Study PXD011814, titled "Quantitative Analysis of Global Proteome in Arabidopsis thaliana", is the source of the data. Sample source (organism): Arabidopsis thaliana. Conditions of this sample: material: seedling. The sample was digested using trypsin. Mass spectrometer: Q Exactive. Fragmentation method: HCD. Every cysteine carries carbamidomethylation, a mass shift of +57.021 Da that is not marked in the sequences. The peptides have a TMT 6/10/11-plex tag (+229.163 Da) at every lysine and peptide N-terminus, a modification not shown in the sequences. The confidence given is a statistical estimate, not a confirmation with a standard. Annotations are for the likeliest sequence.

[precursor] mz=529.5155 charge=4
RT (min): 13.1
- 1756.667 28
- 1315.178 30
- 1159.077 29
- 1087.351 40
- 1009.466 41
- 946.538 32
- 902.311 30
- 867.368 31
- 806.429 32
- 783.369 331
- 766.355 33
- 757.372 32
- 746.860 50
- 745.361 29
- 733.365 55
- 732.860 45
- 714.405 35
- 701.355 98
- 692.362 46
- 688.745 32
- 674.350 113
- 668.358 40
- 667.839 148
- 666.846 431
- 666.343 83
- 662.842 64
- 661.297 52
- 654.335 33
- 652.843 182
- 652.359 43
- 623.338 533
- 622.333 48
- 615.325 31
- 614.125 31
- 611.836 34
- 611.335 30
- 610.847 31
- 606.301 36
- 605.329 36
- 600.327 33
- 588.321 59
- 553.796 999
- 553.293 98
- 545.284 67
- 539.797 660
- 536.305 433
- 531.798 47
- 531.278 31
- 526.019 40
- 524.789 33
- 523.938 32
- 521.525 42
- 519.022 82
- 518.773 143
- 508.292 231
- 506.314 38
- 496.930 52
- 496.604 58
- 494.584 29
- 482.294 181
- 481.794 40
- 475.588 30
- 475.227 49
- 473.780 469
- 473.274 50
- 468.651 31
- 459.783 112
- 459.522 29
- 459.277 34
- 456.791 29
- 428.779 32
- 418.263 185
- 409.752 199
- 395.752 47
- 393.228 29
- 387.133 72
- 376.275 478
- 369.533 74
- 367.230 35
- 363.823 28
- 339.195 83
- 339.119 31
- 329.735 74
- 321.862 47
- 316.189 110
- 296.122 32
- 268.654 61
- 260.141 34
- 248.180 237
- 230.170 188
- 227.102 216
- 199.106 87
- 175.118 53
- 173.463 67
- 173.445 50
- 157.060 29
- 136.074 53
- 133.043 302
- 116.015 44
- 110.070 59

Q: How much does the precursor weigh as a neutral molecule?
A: 2114.033 Da, i.e. (m/z − 1.00728) × 4.

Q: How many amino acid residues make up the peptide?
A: 11 residues in total.

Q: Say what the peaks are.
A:
376.275 → y1 +K
536.305 → y2 +C
268.654 → y2^2
623.338 → y3 +S
783.369 → y4 +C
1009.466 → y6 +PE
329.735 → b2^2 +KA
409.752 → b3^2 +C
473.780 → b4^2 +Q
553.796 → b5^2 +C
666.846 → b7^2 +PE
746.860 → b8^2 +C
260.141 → y2-17^2
605.329 → y3-18
545.284 → b5-17^2
199.106 → PE-28 internal
227.102 → PE internal
387.133 → CPE internal
133.043 → immonium C(cam)
230.170 → cleaved tag

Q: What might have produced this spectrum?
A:
- KACQCPECSCK - very strong, 99%

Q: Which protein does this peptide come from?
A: Vacuolar-sorting receptor 3 (VSR3, O80977), residues 525 to 535 (other genes whose proteins hold it: 7).